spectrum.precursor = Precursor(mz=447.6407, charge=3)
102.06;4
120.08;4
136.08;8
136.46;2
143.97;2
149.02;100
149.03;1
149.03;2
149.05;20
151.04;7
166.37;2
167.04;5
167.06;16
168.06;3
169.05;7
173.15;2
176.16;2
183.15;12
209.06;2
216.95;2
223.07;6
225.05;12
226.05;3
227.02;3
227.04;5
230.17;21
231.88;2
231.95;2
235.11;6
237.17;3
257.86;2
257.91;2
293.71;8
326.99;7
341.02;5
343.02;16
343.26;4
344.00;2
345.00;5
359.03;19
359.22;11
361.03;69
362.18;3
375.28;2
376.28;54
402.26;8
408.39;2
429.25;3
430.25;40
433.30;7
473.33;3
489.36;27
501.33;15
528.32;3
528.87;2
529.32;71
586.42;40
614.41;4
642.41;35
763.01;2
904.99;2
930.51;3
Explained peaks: y1 +K[+229.1629] (376.28) | y2 +I (489.36) | y3 +P (586.42) | y3^2 (293.71) | b1 +[+229.1629]-E (359.22) | b2 +A (430.25) | b3 +V (529.32) | b4 +I (642.41) | a2 (402.26) | a3 (501.33) | a4 (614.41) | immonium E (102.06) | tag ion (230.17)
Likeliest peptide: [+229.1629]-EAVILPIK[+229.1629] (0.99)
Theoretical neutral mass: 1339.8845 Da
Precursor mass error: +11.8 ppm
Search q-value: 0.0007
Order not fixed by the main ion series: none

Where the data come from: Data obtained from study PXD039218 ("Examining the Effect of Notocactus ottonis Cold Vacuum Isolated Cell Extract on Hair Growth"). Recorded for this sample: organism: Mus musculus; material: skin; treatment: vehicle (propylene glycol, ethanol, water); time: 1 week; fraction: 4. Proteolysis was carried out with trypsin. Mass spectrometer: Q Exactive. Fragmentation method: HCD.